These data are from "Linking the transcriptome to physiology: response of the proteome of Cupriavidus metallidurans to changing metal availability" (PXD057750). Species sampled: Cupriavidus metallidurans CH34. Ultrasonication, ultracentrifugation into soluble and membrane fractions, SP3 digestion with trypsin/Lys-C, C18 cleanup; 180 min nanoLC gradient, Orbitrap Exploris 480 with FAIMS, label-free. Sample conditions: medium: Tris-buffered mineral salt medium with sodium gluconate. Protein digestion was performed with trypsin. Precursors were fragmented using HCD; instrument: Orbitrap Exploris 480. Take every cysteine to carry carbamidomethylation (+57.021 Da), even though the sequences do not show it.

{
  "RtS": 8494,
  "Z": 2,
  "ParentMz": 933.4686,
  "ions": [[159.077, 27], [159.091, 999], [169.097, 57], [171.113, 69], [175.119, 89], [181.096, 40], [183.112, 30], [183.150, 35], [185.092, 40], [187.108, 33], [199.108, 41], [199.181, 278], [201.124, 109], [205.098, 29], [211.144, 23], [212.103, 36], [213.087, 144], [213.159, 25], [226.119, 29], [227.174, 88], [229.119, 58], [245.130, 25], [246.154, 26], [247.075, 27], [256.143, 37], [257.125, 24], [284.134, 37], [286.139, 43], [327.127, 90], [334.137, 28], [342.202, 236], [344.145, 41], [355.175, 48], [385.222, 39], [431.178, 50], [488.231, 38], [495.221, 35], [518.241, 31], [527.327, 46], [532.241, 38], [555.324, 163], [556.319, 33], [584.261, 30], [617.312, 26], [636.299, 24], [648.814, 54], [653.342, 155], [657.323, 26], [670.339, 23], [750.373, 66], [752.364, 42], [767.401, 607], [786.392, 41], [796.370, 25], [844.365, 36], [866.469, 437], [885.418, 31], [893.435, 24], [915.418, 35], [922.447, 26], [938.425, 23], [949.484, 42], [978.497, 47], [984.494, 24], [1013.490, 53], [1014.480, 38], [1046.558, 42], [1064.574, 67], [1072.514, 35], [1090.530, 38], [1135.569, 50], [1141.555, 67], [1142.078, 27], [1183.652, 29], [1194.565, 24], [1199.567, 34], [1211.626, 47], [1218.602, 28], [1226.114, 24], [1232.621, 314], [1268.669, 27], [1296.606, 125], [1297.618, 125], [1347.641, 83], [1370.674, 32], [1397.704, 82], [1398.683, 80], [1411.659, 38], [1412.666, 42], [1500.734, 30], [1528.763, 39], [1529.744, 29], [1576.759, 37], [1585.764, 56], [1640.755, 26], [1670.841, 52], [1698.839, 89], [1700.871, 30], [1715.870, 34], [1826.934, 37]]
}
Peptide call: LIDIDPWM[Oxidation]VNPYFAR
Estimated probability: 99%
Modified residues: oxidation on M8
Calculated monoisotopic mass: 1864.9182 Da
Precursor mass error: +2.4 ppm
Cleavages seen: 9 of 14
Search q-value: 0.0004
Source protein: Glutamate-cysteine ligase (gshA, Q1LRU8)
Position in protein: 227-241
Neutral mass: 1864.923 Da
Residues the ladder does not order: M8-N10, P11-F13
Annotation:
ion	m/z
W immonium	159.091
y1	175.119
a2	199.181
b2	227.174
y2	246.154
b3	342.202
DID internal	344.145
PWM[Oxidation] internal	431.178
y10²⁺	648.814
y5	653.342
y8-CH4SO	949.484
y8	1013.490
y9-CH4SO	1135.569
y9	1199.567
y10-CH4SO	1232.621
y10	1296.606
y10 M+1	1297.618
y11-CH4SO	1347.641
y11	1411.659
y11 M+1	1412.666